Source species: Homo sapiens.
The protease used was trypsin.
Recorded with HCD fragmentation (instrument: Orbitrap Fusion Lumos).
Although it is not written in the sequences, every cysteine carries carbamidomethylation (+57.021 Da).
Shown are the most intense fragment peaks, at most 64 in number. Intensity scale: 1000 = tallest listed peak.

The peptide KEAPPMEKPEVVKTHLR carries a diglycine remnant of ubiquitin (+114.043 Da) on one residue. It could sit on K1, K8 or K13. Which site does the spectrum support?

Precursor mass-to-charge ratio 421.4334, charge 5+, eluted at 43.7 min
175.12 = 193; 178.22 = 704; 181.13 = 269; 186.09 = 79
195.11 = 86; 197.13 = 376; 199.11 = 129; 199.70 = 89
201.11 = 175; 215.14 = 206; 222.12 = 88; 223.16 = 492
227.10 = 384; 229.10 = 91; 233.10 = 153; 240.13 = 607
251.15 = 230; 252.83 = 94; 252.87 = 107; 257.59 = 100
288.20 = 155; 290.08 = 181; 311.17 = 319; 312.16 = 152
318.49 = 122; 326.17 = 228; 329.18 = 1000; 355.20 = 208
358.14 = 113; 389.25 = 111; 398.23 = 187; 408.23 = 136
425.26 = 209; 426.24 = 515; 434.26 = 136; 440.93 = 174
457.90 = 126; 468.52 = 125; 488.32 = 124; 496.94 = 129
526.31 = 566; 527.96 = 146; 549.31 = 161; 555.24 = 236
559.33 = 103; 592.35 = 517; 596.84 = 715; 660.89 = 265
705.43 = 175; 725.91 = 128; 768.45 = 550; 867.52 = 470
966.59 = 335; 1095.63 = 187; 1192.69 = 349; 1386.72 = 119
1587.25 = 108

K13 is the modified position, so the peptide reads KEAPPMEKPEVVK[GG]THLR. For y9++ at 596.84, y5+ at 768.45 and y6+ at 867.52, K13 gives a match and placement on K8 gives none. b3+ at 329.18, y9++ at 596.84 and y5+ at 768.45: consistent with K13, not with K1.

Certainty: 99%
Peak annotations: 175.12 (y1+), 288.20 (y2+), 425.26 (y3+), 526.31 (y4+), 768.45 (y5+), 867.52 (y6+), 434.26 (y6++), 966.59 (y7+), 1095.63 (y8+), 1192.69 (y9+), 596.84 (y9++), 398.23 (y9+++), 660.89 (y10++), 440.93 (y10+++), 329.18 (b3+), 426.24 (b4+), 240.13 (b2-H2O+), 311.17 (b3-H2O+), 312.16 (b3-NH3+), 408.23 (b4-H2O+), 195.11 (int(PP)), 199.11 (int(PE-CO)), 201.11 (int(PM-CO)), 223.16 (int(HL-CO)), 227.10 (int(PE)), 229.10 (int(PM)), 251.15 (int(HL)), 326.17 (int(PEV)), 355.20 (int(EKP)), 358.14 (int(PME))